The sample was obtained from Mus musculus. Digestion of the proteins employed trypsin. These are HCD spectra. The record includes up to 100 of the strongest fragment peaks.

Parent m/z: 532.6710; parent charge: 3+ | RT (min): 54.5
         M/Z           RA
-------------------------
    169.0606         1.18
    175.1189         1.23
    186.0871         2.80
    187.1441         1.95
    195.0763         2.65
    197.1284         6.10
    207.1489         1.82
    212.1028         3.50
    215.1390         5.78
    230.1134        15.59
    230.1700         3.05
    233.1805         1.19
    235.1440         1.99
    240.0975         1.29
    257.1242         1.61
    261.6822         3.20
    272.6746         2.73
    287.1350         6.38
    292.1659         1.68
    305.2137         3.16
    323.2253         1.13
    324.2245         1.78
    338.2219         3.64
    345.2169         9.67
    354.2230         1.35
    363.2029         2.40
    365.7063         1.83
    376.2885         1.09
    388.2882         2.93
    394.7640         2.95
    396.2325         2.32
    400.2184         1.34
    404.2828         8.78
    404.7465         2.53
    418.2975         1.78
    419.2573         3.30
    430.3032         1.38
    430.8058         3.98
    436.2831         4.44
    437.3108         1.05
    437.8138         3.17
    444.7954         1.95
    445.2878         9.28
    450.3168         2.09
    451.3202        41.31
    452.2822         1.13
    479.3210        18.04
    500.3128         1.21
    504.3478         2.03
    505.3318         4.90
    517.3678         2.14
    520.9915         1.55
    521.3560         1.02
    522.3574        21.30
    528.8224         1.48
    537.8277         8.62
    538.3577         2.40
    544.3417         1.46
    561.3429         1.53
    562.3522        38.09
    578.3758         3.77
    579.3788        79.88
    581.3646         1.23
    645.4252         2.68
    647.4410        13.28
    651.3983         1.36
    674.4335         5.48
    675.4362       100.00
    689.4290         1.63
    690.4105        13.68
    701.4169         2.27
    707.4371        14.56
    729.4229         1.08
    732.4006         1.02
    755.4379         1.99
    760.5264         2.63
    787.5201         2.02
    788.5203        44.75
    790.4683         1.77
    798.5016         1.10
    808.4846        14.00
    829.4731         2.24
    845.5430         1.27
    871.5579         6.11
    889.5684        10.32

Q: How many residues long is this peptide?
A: It has 10 residues.

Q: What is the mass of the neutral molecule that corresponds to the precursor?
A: 1594.991 Da, i.e. (m/z − 1.00728) × 3.

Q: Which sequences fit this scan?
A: (+304.21)-VTGIITQGAK(+304.21)
Reliability: very strong

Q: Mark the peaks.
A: [(675.4362, "b4"), (579.3788, "y3"), (788.5203, "b5"), (451.3202, "y1"), (562.3522, "b3"), (522.3574, "y2"), (230.1134, "internal TQ"), (707.4371, "y4"), (808.4846, "y5"), (690.4105, "y4-NH3"), (647.4410, "a4"), (889.5684, "b6"), (404.2828, "b1"), (537.8277, "y8-NH3(2+)"), (287.1350, "internal TQG"), (871.5579, "b6-H2O"), (197.1284, "internal IT-H2O"), (215.1390, "internal IT"), (505.3318, "b2"), (212.1028, "internal TQ-H2O"), (261.6822, "y2(2+)"), (305.2137, "intact tag"), (186.0871, "internal QG"), (760.5264, "a5"), (404.7465, "y5(2+)"), (396.2325, "y5-NH3(2+)"), (504.3478, "y2-H2O"), (187.1441, "internal IT-CO"), (790.4683, "y5-H2O"), (689.4290, "y4-H2O"), (257.1242, "internal QGA"), (544.3417, "b3-H2O"), (354.2230, "y4(2+)"), (400.2184, "internal ITQG"), (452.2822, "y6-H2O(2+)"), (798.5016, "precursor(2+)"), (376.2885, "a1")]

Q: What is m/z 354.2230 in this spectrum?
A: The peak at m/z 354.2230 is the ion y4(2+), which here means the last 4 residues (QGAK), charge 2+.

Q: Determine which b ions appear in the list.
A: b1, b2, b3, b4, b5 and b6.

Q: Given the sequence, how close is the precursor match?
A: That is an error of +0.5 ppm, since the calculated m/z is 532.6707.